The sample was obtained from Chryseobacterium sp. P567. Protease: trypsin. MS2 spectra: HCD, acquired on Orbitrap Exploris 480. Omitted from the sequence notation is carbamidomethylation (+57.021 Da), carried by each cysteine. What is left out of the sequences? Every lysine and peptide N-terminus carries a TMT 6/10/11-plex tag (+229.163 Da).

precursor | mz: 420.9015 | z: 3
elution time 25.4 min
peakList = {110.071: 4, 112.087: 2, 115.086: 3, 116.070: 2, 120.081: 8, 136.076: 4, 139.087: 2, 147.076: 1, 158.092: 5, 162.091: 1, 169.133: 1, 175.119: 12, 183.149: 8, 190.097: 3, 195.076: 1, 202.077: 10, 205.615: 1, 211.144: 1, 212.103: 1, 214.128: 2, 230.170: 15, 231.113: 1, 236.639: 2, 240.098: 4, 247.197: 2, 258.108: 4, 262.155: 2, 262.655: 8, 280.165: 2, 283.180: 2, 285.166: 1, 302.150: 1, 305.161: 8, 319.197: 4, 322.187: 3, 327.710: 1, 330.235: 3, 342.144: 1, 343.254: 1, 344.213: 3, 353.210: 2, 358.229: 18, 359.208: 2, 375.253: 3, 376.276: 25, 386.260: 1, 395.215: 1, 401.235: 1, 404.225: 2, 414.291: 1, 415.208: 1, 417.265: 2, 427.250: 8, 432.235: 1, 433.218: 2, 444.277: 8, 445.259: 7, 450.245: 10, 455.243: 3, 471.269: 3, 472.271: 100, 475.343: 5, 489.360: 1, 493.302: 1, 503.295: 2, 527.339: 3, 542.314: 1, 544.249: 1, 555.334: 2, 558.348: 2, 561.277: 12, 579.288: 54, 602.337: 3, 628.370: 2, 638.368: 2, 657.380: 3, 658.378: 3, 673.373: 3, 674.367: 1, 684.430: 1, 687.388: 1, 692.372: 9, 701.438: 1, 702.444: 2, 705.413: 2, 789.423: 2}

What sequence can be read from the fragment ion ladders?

The precursor ion (m/z 420.9015, charge 3+) has a neutral mass of 1259.683 Da.

Starting from water plus a proton (19.018), the y series reads from the C-terminus:
y1 175.119: +156.101 = R
y2 322.187: +147.068 = F
y3 450.245: +128.058 = Q
y4 579.288: +129.043 = E
y5 692.372: +113.084 = L/I
y6 789.423: +97.051 = P
Whole peptide (MH+) minus the last y ion: 471.27 = possibly N + Q, after taking off the terminal +229.16

b ladder (N-terminus first), start = proton (1.007):
b1 358.229: +357.222 = Q with the terminal +229.16
b2 472.271: +114.042 = N

The matching peptide is QNPIEQFR; 1259.683 Da is its calculated mass. Telling L from I takes more than these masses.

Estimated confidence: 99%
Interpreted peaks: R-NH3 immonium (112.087), F immonium (120.081), y1-NH3 (158.092), y1 (175.119), int(PI-CO) (183.149), int(PI) (211.144), int(NP) (212.103), intact tag (230.170), int(EQ-H2O) (240.098), int(EQ) (258.108), y2-NH3 (305.161), y2 (322.187), a1 (330.235), b1 (358.229), y6²⁺ (395.215), y3-H2O (432.235), y3-NH3 (433.218), a2 (444.277), y3 (450.245), b2-NH3 (455.243), b2 (472.271), y4-H2O (561.277), y4 (579.288), y5-H2O (674.367), y5 (692.372), y6 (789.423)